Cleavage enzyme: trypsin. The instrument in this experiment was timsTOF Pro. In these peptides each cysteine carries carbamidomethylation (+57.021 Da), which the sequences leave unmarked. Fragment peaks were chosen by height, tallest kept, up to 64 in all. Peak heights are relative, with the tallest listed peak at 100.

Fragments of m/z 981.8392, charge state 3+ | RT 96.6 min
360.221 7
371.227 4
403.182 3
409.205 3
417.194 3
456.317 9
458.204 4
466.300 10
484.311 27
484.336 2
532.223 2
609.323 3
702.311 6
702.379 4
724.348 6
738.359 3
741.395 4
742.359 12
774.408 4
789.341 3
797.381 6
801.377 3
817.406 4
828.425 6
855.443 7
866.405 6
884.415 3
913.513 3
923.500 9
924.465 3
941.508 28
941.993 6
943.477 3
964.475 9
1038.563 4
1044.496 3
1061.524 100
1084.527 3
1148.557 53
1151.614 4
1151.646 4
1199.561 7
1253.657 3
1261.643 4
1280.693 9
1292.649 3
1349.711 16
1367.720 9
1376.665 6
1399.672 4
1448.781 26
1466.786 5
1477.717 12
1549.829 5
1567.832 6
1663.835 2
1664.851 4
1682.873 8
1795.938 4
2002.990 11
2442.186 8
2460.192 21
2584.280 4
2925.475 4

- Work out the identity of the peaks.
  - y9, 1061.52
- y10, 1148.56
- b9, 941.51
- b5, 484.31
- b14-H2O, 1448.78
- y22, 2460.19
- b13-H2O, 1349.71
- y13, 1477.72
- y18, 2002.99
- b5-H2O, 466.30
- b13, 1367.72
- y8, 964.48
- b12, 1280.69
- b9-H2O, 923.50
- a5, 456.32
- b16, 1682.87
- y22-H2O, 2442.19
- y3, 360.22
- b15, 1567.83
- int PFDDNI, 702.31
- y12, 1376.67
- b8, 828.43
- b14, 1466.79
- b15-H2O, 1549.83
- y7, 817.41
- y11, 1261.64
- b17, 1795.94
- b4, 371.23
- int LPCS, 458.20
- b7, 741.40
- b24, 2584.28
- b11, 1151.65
- y6, 702.38
- b16-H2O, 1664.85
- b10, 1038.56
- y7++, 409.21
- a9, 913.51
- y9-NH3, 1044.50
- int SVTD, 403.18
- int ESVT, 417.19
- y15, 1663.84

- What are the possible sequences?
  #1 LGVTLPCSLPIESVTDLSPFDDNIVNK (prob. 99%)

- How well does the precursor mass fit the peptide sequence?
  m/z (calc) = 981.8388; error = +0.4 ppm.

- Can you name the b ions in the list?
  b4, b5, b7, b8, b9, b10, b11, b12, b13, b14, b15, b16, b17 and b24.

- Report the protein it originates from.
  Vitellogenin (LOC100136426, A0A1S3P927, Salmo salar), residues 1352 to 1378 (shared; other genes: 1).

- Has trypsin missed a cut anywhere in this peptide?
  None were missed.